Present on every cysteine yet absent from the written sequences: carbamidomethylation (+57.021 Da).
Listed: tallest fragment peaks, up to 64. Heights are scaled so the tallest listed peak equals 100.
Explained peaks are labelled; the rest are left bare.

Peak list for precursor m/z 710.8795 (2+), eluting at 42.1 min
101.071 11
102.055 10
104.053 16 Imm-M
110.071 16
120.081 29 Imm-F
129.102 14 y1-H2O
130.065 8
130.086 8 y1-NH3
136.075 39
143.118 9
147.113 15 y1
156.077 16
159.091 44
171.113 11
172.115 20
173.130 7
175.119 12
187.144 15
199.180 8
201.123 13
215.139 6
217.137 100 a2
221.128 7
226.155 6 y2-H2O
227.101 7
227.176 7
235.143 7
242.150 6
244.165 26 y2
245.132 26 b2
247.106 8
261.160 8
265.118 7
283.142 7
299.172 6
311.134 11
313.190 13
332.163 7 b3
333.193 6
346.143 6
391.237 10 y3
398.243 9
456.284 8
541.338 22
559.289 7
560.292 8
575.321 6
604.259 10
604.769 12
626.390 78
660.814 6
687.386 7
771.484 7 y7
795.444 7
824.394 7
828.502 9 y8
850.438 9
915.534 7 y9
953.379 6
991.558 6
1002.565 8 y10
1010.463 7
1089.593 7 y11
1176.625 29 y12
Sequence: MISSSSGPGLLFPK, probability 0.99
Modified residues: none | Precursor mass error: +0.9 ppm | Backbone bonds with an ion: 9 of 13 | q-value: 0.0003 | Precursor neutral mass: 1419.744 Da | Residues whose order the peaks leave open: M1-I2, P8-L11

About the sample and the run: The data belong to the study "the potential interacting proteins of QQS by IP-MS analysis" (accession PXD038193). The sample was taken from Arabidopsis thaliana. The sample: material: anthers; time: flower stage 12-15; genotype: wild type; extract: anti-FLAG immunoprecipitation. The digesting enzyme was trypsin. MS2 spectra: HCD, acquired on LTQ.